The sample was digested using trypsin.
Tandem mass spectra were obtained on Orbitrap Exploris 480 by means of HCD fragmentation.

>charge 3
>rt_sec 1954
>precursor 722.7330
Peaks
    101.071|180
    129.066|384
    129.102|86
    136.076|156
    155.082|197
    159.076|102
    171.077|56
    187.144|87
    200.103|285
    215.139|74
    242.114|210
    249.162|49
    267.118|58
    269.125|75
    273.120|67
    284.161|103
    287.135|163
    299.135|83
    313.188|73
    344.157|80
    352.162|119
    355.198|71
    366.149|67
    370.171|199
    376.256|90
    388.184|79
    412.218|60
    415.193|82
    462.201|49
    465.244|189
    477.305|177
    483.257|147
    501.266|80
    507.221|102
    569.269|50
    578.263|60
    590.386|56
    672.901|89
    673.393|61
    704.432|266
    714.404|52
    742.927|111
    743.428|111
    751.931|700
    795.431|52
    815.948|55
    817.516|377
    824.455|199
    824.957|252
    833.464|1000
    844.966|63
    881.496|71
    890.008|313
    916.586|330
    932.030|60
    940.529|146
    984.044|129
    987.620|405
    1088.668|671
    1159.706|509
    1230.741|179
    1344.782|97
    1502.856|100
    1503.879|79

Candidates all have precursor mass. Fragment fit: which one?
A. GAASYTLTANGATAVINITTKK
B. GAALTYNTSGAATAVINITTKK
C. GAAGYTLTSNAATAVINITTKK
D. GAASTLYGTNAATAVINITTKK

Result: D, GAASTLYGTNAATAVINITTKK.

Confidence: almost certain, 99%
Annotation: 101.071 is a2+ | 129.066 is b2+ | 129.102 is y1-H2O+ | 136.076 is imm Y | 159.076 is int(AS) | 187.144 is int(TL-CO) | 200.103 is b3+ | 215.139 is int(TL) | 269.125 is b4-H2O+ | 273.120 is int(GTN) | 287.135 is b4+ | 344.157 is int(GTNA) | 370.171 is b5-H2O+ | 376.256 is y3+ | 388.184 is b5+ | 477.305 is y4+ | 483.257 is b6-H2O+ | 501.266 is b6+ | 590.386 is y5+ | 672.901 is y13++ | 704.432 is y6+ | 742.927 is y15-H2O++ | 743.428 is y15-H2O++ 13C | 751.931 is y15++ | 817.516 is y7+ | 824.455 is y16-H2O++ | 824.957 is y16-NH3++ | 833.464 is y16++ | 881.496 is y17-NH3++ | 890.008 is y17++ | 916.586 is y8+ | 940.529 is y18++ | 984.044 is y19++ | 987.620 is y9+ | 1088.668 is y10+ | 1159.706 is y11+ | 1230.741 is y12+ | 1344.782 is y13+ | 1502.856 is y15+